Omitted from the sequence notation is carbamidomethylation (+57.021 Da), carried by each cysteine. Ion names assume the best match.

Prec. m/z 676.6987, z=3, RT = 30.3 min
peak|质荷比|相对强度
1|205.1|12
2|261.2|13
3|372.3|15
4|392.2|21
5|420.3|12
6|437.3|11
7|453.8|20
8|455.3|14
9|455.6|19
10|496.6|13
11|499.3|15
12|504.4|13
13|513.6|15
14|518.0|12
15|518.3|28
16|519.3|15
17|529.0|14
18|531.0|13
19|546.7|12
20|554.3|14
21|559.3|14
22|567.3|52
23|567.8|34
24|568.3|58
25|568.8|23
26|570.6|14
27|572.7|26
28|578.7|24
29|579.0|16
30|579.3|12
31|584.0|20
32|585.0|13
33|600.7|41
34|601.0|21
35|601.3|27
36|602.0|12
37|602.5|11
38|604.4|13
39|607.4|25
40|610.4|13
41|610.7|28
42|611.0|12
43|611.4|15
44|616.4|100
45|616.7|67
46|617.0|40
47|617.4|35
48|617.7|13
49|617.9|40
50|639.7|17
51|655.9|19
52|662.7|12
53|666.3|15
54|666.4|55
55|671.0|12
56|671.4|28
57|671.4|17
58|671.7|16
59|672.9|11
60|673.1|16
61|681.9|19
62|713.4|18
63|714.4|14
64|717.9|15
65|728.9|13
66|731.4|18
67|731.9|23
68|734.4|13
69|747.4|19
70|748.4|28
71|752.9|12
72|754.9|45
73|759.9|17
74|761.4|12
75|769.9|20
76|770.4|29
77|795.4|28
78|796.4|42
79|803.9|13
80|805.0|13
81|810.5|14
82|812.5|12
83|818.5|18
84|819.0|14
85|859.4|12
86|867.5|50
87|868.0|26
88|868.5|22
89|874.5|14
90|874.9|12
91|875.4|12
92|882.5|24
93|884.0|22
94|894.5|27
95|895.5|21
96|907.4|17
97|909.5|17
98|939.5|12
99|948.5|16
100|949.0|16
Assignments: b_16+++ = 616.7, y_6 = 666.4, y_5 = 567.3, b_15++ = 867.5, y_13++ = 754.9, y_15+++ = 600.7, b_9++ = 567.8, b_8++ = 518.3, y_7 = 795.4, y_8 = 894.5, b_3 = 392.2, b_6 = 747.4, b_11++ = 681.9, b_12++ = 731.4, b_7 = 907.4, b_13++ = 759.9, y_14++ = 819.0
Sequence: LDYKNICKVVEVGSKIY
Estimated confidence: confident
Elemental formula: C92H150N22O27S; Theoretical neutral mass: 2027.0761 Da; Explained intensity: 26%; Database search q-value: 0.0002; Protein: Pyruvate kinase PKM (PKM, P14618); Residues: 159-175; Protein's organism: Homo sapiens

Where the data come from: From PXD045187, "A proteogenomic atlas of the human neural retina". Sample from Homo sapiens. Proteins were digested with chymotrypsin. Acquisition instrument: timsTOF Pro 2. Expect fragment mass errors of up to 0.5 m/z.